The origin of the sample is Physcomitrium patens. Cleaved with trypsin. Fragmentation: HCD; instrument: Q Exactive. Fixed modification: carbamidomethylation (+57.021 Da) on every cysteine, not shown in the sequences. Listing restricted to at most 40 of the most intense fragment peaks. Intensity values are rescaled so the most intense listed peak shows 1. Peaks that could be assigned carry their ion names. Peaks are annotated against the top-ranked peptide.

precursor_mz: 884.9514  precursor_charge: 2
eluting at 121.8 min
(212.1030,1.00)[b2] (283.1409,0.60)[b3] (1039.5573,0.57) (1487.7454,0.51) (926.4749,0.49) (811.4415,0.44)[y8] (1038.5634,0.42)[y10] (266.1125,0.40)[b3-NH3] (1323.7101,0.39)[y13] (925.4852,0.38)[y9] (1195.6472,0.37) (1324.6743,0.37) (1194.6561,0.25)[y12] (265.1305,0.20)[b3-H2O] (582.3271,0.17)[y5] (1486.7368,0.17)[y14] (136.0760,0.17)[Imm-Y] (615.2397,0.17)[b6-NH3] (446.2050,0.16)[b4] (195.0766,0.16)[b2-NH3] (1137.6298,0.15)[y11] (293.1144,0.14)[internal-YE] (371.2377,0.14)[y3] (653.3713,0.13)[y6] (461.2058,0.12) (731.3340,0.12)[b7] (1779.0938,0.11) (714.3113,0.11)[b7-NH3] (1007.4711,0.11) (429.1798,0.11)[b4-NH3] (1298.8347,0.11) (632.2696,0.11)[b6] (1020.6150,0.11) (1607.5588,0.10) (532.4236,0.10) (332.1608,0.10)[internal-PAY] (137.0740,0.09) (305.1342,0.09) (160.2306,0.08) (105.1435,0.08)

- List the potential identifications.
  NPAYEGVINGTAPNPVR
Match confidence: 0.99